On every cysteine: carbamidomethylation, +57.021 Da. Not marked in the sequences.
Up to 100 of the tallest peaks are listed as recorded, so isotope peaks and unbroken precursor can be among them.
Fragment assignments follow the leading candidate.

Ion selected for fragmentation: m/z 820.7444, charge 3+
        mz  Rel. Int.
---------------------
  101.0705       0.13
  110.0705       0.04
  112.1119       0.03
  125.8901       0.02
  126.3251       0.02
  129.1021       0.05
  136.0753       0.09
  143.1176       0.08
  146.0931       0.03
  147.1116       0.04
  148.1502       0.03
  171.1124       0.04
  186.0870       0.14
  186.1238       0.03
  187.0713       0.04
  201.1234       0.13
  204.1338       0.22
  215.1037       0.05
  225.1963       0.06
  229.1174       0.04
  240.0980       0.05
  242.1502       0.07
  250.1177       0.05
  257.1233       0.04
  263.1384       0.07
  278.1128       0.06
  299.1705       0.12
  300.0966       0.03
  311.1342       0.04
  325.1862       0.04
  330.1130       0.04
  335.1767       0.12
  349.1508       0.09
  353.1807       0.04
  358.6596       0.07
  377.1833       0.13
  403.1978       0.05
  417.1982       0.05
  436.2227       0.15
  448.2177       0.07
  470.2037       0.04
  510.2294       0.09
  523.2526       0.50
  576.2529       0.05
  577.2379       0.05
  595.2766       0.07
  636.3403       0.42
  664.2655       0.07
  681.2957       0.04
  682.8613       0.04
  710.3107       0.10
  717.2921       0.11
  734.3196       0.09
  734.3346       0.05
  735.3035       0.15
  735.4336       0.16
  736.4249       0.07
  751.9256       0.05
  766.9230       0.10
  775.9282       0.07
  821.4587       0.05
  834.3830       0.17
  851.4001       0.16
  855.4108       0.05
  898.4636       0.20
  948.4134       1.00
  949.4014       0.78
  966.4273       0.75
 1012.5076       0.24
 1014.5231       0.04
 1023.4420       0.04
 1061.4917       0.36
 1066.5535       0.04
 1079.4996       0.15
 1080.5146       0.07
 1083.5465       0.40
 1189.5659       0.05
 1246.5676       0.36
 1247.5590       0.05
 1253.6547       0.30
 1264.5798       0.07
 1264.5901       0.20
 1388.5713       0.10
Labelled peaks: 147.11 y1; 204.13 y2; 335.18 y3; 436.22 y4; 523.25 y5; 636.34 y6; 898.46 y8; 1012.51 y9; 1083.55 y10; 1253.65 y12; 257.12 b2; 681.30 b6; 851.40 b8; 966.43 b9; 1079.50 b10; 1264.59 b12; 129.10 y1-H2O; 186.12 y2-H2O; 240.10 b2-NH3; 311.13 b3-NH3; 576.25 b5-H2O; 577.24 b5-NH3; 664.27 b6-NH3; 734.32 b7-H2O; 735.30 b7-NH3; 834.38 b8-NH3; 417.20 b8-H2O(2+); 948.41 b9-H2O; 949.40 b9-NH3; 1061.49 b10-H2O; 1189.57 b11-H2O; 595.28 b11-H2O(2+); 1246.57 b12-H2O; 101.07 a1; 143.12 int(AV-CO); 171.11 int(AV); 186.09 int(QG); 201.12 int(IS); 215.10 int(VD); 229.12 int(DI); 242.15 int(IQ); 250.12 int(NY-CO); 263.14 int(YV); 278.11 int(NY); 299.17 int(IQG); 349.15 int(ANY); 377.18 int(NYV); 448.22 int(ANYV); 110.07 immonium H; 136.08 immonium Y
Matches:
#1 QQAEHSAVDIQGLANYVISTMGK | 99%
PTMs: none
Molecular formula: C105H170N30O36S
Calculated monoisotopic mass: 2459.2115 Da
Error: -0.0 ppm
Share of listed intensity explained: 82%
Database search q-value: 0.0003

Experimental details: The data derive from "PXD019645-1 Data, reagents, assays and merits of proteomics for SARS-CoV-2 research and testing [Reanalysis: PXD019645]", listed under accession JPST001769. Cleaved with trypsin. Recorded on Orbitrap Fusion Lumos.